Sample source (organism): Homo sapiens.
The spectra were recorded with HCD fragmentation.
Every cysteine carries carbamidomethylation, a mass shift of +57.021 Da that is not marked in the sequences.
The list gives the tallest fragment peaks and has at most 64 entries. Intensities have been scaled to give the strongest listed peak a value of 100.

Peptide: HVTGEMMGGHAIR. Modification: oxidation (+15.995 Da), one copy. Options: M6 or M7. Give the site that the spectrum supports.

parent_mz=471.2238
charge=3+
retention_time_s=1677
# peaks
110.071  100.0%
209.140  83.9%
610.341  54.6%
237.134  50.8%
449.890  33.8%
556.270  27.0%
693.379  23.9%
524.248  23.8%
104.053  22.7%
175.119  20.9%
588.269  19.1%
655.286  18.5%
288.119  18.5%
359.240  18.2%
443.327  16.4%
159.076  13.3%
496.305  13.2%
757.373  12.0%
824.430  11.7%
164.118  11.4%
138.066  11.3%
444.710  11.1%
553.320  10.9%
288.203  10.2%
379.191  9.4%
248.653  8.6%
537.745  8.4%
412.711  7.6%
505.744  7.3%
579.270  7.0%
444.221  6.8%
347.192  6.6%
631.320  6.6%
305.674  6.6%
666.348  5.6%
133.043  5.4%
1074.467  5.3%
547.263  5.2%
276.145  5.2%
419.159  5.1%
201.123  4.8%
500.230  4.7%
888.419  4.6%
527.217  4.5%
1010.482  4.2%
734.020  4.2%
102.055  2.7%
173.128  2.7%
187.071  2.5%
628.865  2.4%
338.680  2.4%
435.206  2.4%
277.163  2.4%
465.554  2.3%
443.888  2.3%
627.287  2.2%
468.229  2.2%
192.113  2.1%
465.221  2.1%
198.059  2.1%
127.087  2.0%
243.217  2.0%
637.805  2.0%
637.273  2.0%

The site is M7, that is, HVTGEMM[Oxidation]GGHAIR. Agreement with y7²⁺ at 379.191, b6 at 655.286 and y7 at 757.373 is found for M7 but not for M6.

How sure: almost certain, 99%
Ion assignments:
  175.12 y1
  288.20 y2
  359.24 y3
  496.31 y4
  248.65 y4²⁺
  553.32 y5
  277.16 y5²⁺
  610.34 y6
  305.67 y6²⁺
  757.37 y7
  379.19 y7²⁺
  888.42 y8
  444.71 y8²⁺
  1074.47 y10
  537.75 y10²⁺
  588.27 y11²⁺
  637.81 y12²⁺
  237.13 b2
  524.25 b5
  655.29 b6
  527.22 b10²⁺
  693.38 y7-CH4SO
  347.19 y7-CH4SO²⁺
  412.71 y8-CH4SO²⁺
  500.23 y9-H2O²⁺
  1010.48 y10-CH4SO
  505.74 y10-CH4SO²⁺
  556.27 y11-CH4SO²⁺
  579.27 y11-H2O²⁺
  637.27 b6-H2O
  209.14 a2
  627.29 a6
  449.89 precursor-CH4SO³⁺
  465.22 precursor-H2O³⁺
  465.55 precursor-NH3³⁺
  159.08 internal-TG
  173.13 internal-VT-CO
  187.07 internal-GE
  201.12 internal-VT
  288.12 internal-TGE
  419.16 internal-TGEM
  102.06 immonium E
  104.05 immonium M
  110.07 immonium H